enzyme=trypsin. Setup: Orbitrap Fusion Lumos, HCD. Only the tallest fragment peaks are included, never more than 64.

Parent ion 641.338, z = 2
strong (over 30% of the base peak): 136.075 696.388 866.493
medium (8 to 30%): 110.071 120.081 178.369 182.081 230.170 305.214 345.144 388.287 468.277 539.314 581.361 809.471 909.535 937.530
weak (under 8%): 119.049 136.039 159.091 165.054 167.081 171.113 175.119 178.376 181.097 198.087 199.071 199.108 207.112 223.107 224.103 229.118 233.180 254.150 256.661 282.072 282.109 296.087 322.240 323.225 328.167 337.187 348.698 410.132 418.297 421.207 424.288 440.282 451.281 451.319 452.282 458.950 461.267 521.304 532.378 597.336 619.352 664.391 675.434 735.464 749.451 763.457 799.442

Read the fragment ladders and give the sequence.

Neutral precursor mass: 1280.661 Da, from m/z 641.338 at charge 2+.

b fragments, read from the N-terminus, starting with one proton (1.007):
b1 468.277: +467.270 = Y with the terminal +304.21
b2 581.361: +113.084 = L/I
b3 696.388: +115.027 = D
b4 809.471: +113.083 = L/I
b5 866.493: +57.022 = G
b6 937.530: +71.037 = A
Remaining mass between the last b ion and MH+ - H2O: 326.13 = maybe Y + Y

These steps get as far as (+304.21)-YLDLGA{326.13}, leaving the gaps open. Mass does not tell L from I, so L stands for either.

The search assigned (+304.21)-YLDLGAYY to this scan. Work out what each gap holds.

The gap of 326.13 is YY, calculated 326.127.
The whole peptide comes to 1280.661 Da, against 1280.661 measured.

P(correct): 99%
Labelled peaks:
- Imm-Y, 136.08
- LG internal, 171.11
- y1, 182.08
- LD internal, 229.12
- cleaved tag, 305.21
- y2, 345.14
- a1, 440.28
- b1, 468.28
- b2, 581.36
- b3, 696.39
- b4, 809.47
- b5, 866.49
- a6, 909.54
- b6, 937.53